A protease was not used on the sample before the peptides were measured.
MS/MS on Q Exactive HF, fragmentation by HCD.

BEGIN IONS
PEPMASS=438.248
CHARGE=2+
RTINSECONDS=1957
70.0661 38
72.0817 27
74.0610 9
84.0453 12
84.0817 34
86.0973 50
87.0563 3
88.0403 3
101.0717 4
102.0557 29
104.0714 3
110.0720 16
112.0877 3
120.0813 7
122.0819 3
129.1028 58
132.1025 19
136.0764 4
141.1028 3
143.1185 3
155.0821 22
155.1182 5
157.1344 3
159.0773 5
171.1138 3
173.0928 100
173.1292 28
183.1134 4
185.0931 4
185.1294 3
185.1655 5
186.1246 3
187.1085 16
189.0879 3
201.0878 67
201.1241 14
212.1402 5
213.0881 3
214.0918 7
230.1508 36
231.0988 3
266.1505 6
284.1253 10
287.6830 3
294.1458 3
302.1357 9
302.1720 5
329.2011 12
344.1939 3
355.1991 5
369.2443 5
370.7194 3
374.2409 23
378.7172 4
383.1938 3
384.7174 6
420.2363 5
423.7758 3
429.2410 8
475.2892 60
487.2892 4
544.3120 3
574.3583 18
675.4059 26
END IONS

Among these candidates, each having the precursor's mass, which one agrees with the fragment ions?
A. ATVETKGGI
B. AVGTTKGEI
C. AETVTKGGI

Candidate C. The number of matched b and y ions is 5 for A, 2 for B and 8 for C.

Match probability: 0.99
Fragment matches:
132.1025	y1
374.2409	y4
475.2892	y5
574.3583	y6
287.6830	y6(2+)
675.4059	y7
201.0878	b2
302.1357	b3
171.1138	y2-H2O
329.2011	y7-H2O(2+)
284.1253	b3-H2O
383.1938	b4-H2O
173.0928	a2
429.2410	parent-H2O(2+)
173.1292	TV-CO internal
183.1134	TV-H2O internal
186.1246	KG internal
201.1241	TV internal
212.1402	TK-H2O internal
213.0881	ET-H2O internal
230.1508	TK internal
231.0988	ET internal
302.1720	TVT internal
344.1939	TKGG internal
72.0817	imm V
74.0610	imm T
84.0453	imm E-H2O
84.0817	imm K-NH3
86.0973	imm L/I
102.0557	imm E